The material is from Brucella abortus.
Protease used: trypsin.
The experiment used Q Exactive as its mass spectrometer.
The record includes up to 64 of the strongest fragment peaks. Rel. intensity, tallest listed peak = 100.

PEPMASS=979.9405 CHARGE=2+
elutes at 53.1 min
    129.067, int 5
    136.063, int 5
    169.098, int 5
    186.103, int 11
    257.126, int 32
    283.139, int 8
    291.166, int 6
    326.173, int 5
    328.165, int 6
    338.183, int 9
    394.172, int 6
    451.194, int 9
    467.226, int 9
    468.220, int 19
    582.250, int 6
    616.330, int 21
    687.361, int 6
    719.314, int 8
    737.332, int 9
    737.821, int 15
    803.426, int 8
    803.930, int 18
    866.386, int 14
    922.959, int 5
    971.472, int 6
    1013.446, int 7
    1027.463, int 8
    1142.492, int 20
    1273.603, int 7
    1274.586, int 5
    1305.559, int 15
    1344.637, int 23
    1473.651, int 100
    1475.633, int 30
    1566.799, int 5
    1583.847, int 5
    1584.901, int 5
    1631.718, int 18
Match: AGQAGTPAYEFFHDEYR
Conf.: 99%
Mods: none
Theoretical neutral mass: 1957.8595 Da
Precursor error: +3.5 ppm
Matched intensity: 66%
Protein match: 3-hydroxyisobutyryl-CoA hydrolase (BruAb1_0775, Q57DZ1)
Protein positions: 78-94
Taxon: Brucella abortus
Fragment annotation:
  1473.651 y11
  257.126 b3
  1475.633 b14-NH3
  1142.492 y8
  468.220 b6-H2O
  1631.718 y13
  1305.559 y9
  737.821 b14-H2O++
  866.386 y6
  338.183 y2
  737.332 y11++
  467.226 y3
  719.314 y5
  1013.446 y7
  328.165 b4
  582.250 y4
  169.098 int PA
  129.067 b2
Probable second peptide in the scan: DGRPNVAMADFVAPVESGK (2+, m/z 980.49): y3 291.166, y6 616.330, b10 1027.463, b12 1273.603, b13 1344.637